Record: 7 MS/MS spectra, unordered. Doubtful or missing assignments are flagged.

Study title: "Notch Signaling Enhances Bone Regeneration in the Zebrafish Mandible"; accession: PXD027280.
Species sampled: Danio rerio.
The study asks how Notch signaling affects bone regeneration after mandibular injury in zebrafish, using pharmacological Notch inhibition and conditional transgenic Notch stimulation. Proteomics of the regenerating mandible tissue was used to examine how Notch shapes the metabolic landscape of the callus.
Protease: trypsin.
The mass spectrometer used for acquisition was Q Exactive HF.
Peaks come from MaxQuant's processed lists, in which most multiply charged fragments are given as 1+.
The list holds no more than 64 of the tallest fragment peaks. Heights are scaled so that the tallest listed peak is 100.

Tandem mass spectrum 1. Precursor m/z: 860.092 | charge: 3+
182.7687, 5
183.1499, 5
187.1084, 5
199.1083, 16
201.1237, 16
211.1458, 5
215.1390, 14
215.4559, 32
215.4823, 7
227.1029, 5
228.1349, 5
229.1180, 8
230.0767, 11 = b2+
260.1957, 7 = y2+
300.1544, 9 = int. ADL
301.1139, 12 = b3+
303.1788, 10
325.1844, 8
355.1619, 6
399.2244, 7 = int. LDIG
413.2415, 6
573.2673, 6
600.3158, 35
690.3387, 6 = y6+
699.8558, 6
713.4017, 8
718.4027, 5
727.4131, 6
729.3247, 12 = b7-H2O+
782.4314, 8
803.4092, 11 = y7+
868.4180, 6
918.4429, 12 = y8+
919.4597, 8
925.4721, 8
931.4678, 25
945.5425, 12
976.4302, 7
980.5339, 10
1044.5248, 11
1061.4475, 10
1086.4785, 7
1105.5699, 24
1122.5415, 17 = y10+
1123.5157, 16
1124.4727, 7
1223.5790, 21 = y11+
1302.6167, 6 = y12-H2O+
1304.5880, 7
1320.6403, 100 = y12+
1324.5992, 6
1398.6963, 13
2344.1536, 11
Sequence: NDATMTILDIGLPTGFDIDEADLK
How sure: 0.90
Matched intensity: 36%; Cleavages seen: 9 of 23

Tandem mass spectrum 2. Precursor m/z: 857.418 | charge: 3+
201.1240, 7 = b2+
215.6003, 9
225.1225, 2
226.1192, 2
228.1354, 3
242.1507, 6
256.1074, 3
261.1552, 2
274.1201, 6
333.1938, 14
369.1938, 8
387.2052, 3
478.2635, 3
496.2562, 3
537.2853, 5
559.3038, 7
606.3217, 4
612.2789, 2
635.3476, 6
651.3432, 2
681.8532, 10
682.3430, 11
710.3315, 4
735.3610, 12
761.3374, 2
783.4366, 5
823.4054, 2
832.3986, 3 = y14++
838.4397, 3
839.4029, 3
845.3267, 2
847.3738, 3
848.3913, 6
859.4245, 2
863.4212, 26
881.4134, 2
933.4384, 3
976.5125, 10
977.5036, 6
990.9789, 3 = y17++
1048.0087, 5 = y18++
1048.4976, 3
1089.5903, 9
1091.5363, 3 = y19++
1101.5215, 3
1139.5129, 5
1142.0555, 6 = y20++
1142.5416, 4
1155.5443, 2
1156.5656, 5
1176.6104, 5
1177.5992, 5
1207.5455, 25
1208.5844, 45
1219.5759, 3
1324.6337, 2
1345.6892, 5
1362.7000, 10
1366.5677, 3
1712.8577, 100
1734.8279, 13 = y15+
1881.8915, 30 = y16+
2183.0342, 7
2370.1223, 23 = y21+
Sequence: SLSTSNVFAC(cam)SDRPTVIYSSNHK
How sure: 0.90
Matched intensity: 17%; Cleavages seen: 8 of 22; Source protein: DNA damage-binding protein 1 isoform X1 (ddb1, A0AC58HT31)

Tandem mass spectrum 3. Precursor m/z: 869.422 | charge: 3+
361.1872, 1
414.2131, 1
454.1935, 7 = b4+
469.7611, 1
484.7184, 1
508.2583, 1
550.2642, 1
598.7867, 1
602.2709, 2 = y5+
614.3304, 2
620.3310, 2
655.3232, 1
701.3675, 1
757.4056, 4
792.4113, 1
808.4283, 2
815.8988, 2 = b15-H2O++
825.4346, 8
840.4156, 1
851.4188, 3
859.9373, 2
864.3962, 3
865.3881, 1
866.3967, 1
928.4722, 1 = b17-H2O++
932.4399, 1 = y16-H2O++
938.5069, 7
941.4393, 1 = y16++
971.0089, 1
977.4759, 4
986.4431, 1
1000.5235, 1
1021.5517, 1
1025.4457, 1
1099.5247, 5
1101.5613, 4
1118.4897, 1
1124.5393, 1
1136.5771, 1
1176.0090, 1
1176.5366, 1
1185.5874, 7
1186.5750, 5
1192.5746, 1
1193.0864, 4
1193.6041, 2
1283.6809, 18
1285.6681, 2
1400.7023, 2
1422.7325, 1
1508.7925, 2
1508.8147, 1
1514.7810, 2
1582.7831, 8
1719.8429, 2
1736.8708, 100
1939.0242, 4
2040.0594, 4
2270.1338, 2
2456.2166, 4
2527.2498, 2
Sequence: (pyro)-QNEVVATEHKEEASIKPMPDDQK
How sure: 0.60

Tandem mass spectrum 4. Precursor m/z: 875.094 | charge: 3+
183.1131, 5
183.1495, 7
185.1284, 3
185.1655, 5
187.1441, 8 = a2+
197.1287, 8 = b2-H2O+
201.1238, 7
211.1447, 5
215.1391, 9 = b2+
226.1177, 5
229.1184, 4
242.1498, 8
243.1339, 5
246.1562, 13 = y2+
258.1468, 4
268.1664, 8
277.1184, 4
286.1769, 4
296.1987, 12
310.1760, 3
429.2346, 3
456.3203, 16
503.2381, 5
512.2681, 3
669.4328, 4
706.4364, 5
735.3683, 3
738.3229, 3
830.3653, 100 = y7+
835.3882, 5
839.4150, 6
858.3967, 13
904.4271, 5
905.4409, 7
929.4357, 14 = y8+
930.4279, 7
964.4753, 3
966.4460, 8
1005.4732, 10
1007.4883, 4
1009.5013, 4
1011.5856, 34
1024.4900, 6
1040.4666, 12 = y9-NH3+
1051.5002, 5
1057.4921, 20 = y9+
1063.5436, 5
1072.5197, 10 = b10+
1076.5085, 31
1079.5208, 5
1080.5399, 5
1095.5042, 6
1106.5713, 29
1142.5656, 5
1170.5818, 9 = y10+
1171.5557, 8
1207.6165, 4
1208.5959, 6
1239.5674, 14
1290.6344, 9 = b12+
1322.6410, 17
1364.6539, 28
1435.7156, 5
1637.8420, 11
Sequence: TLPPQATEYAFAYIQVPQDEDAR
How sure: 0.90
Matched intensity: 33%; Cleavages seen: 8 of 22; Source protein: Staphylococcal nuclease domain-containing protein 1 (snd1, Q7ZT42)

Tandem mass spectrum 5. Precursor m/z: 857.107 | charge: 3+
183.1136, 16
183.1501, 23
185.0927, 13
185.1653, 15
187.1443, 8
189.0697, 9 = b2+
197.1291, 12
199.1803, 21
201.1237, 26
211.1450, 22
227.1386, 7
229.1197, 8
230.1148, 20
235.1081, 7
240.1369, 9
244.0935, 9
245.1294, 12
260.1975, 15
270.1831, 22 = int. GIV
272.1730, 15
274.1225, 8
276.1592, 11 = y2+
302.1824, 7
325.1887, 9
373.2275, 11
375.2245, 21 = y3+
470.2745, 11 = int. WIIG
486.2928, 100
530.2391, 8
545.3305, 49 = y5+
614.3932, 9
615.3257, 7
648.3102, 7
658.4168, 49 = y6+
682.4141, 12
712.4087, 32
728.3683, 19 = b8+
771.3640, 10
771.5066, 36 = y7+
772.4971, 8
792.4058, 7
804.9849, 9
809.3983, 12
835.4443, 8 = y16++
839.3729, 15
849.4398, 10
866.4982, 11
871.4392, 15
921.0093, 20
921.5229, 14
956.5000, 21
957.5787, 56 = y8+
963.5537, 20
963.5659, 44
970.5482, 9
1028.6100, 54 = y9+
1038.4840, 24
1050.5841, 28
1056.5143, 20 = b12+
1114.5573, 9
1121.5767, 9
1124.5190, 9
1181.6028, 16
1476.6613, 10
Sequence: MGLLGAGQDGGVGDGQQAWIIGIVEK
How sure: 0.90
Matched intensity: 31%; Cleavages seen: 11 of 25; Source protein: Selenide, water dikinase 3 (sephs3, Q66I14)

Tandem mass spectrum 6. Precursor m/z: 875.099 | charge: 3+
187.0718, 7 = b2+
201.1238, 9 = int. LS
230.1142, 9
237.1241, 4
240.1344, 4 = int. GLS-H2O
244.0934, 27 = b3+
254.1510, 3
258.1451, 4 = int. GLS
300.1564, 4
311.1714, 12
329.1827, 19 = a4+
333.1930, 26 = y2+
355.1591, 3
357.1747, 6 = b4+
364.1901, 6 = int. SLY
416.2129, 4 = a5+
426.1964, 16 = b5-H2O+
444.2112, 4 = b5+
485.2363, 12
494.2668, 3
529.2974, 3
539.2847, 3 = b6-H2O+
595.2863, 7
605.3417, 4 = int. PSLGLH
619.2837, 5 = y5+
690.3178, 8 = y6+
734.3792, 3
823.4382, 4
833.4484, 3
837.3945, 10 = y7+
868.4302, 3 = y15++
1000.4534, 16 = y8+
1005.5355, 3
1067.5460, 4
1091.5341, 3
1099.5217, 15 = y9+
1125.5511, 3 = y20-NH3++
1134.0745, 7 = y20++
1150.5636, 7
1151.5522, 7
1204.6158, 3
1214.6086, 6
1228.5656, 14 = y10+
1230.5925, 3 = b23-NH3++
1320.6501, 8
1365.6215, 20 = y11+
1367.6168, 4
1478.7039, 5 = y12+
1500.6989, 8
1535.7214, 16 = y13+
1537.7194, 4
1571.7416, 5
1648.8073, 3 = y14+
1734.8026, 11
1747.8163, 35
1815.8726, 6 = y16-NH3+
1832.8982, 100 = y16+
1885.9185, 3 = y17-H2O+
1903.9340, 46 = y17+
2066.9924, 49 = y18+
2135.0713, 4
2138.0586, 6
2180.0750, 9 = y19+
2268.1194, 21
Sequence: ADGLSLYAPSLGLHEVYFANGDWK
How sure: 0.99
Matched intensity: 70%; Cleavages seen: 19 of 23; Source protein: Vitellogenin 2 (vtg2, Q1MTC4)

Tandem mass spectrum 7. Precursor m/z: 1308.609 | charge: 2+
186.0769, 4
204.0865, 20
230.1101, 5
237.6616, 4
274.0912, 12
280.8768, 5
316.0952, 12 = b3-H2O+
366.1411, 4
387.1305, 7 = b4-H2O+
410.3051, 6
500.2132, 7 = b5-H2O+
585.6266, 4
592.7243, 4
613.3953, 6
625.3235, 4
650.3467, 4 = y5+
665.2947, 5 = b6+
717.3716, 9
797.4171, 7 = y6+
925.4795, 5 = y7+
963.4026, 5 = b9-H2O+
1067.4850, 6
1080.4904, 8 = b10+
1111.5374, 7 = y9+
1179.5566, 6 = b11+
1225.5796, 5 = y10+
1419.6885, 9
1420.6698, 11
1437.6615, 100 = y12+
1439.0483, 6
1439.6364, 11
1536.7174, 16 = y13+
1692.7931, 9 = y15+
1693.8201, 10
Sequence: EGM(ox)ALFMQGVVPDNADQFEINFK
How sure: 0.90
Matched intensity: 59%; Cleavages seen: 9 of 22; Source protein: Si:dkey-151j17.4 (lgals4, A0A0R4II06)